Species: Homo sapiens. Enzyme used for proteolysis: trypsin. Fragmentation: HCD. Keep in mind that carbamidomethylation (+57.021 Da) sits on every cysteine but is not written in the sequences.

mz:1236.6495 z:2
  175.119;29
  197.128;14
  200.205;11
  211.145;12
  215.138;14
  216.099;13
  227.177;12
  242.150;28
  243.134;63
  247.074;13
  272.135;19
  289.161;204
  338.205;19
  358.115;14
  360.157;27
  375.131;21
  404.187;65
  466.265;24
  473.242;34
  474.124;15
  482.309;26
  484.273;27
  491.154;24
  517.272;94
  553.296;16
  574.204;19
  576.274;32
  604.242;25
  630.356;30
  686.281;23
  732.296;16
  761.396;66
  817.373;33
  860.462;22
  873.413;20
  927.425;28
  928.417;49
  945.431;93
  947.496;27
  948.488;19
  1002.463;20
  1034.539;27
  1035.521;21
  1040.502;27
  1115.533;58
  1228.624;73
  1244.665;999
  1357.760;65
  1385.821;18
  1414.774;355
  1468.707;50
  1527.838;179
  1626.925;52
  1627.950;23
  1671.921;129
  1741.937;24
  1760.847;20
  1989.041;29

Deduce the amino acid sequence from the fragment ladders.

In neutral form, the 2+ precursor at m/z 1236.6495 has a mass of 2471.284 Da.

In the y series, reading runs from the C-terminus and begins at water plus a proton (19.018):
y1 175.119: +156.101 = R
y2 289.161: +114.042 = N
y3 404.187: +115.026 = D
y4 517.272: +113.085 = L/I
y5 630.356: +113.084 = L/I
y6 761.396: +131.040 = M
y7 860.462: +99.066 = V
y8 947.496: +87.034 = S
y9 1034.539: +87.043 = S
y11 1244.665: +210.126 = a gap that fits L/I + P (order open)
y12 1357.760: +113.095 = L/I
y13 1414.774: +57.014 = G
y15 1626.925: +212.151 = a gap that fits L/I + V (order open)
y16 1741.937: +115.012 = D
From the end of the y ladder to the whole peptide (MH+): 730.35 = residues not identified by this step

b series, N-terminal end first, starting from the mass of a proton (1.007):
b2 243.134: +242.127 = a gap that fits E + L/I, or K + N (order open)
b4 484.273: +241.139 = a gap that fits L/I + Q (order open)
b ion 945.431: +461.158 = residues not identified by this step
b ion 1115.533: +170.102 = a gap that fits A + V, or G + L/I (order open)
b ion 1228.624: +113.091 = L/I

Given the precursor mass, the b ion at 484.273 and the y ion at 1741.937 break bonds that are 247.09 apart: residues not identified by this step
Given the precursor mass, the b ion at 945.431 and the y ion at 1626.925 break bonds that are 99.06 apart: V
Given the precursor mass, the b ion at 945.431 and the y ion at 1414.774 break bonds that are 113.09 apart: L/I

Putting the steps together: [gap 242.127][gap 241.139][gap 247.09]DVLGL[gap 210.126]SSVMLLDNR. This is not a full sequence. Leu and Ile weigh the same, so both are written L.

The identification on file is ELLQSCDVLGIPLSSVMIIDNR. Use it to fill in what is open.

The gap of 242.127 is EL, calculated 242.127.
The gap of 241.139 is LQ, calculated 241.143.
The gap of 247.09 is SC[Carbamidomethyl], calculated 247.063.
The gap of 210.126 is PL, calculated 210.137.
Calculated mass 2471.276 Da; observed 2471.284 Da.

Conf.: very strong
Fragment matches: y1+ (175.12); IP internal (211.15); a2+ (215.14); QS internal (216.10); LL internal (227.18); LQ internal (242.15); b2+ (243.13); y2-NH3+ (272.14); y2+ (289.16); b3-H2O+ (338.21); CDV internal (375.13); y3+ (404.19); b4-H2O+ (466.27); MIID internal (473.24); b4+ (484.27); QSCD internal (491.15); y4+ (517.27); b5-H2O+ (553.30); y5+ (630.36); y6+ (761.40); y7+ (860.46); b8-H2O+ (927.43); b8-NH3+ (928.42); b8+ (945.43); y8+ (947.50); y9+ (1034.54); b9-H2O+ (1040.50); b10+ (1115.53); b11+ (1228.62); y11+ (1244.67); y12+ (1357.76); y13+ (1414.77); y14+ (1527.84); y15+ (1626.93); y16+ (1741.94)